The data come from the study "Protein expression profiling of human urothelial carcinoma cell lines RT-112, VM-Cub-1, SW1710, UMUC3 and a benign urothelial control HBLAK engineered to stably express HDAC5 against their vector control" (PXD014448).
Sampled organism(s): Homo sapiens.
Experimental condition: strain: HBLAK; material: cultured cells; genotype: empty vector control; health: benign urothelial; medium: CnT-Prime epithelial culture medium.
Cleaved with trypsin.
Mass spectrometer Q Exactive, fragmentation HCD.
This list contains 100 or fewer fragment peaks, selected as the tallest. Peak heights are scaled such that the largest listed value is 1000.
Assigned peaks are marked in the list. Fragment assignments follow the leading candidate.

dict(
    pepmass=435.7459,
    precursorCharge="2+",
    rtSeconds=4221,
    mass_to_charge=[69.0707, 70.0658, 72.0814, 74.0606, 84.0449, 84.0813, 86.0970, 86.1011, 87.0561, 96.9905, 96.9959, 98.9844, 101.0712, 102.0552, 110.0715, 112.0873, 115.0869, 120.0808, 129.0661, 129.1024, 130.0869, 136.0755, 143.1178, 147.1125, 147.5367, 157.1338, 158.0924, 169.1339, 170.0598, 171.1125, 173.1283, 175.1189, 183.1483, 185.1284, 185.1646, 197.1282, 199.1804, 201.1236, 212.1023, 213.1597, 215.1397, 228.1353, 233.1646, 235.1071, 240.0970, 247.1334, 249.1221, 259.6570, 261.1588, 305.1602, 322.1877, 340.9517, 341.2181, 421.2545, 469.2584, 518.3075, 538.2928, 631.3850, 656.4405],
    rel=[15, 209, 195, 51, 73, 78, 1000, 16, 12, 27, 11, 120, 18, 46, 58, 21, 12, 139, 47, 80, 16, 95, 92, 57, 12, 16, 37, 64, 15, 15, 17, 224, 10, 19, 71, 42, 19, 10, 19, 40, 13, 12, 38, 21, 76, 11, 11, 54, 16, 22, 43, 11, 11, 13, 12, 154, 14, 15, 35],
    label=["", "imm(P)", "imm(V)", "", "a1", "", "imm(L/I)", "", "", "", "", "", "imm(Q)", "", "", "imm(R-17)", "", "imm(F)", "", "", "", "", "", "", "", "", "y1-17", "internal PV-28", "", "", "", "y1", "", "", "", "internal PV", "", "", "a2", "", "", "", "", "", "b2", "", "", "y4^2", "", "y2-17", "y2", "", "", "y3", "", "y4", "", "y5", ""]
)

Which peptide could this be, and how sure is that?
[Gln->pyro-Glu]-QQIPVFR
Confidence: 0.99

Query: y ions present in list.
y1, y2, y3, y4 and y5.

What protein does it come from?
Omega-amidase NIT2 (NIT2, Q9NQR4), residues 256 to 262.

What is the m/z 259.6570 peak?
Ion y4^2 is the peak at m/z 259.6570: the last 4 residues (PVFR), charge 2+.

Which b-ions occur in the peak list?
b2.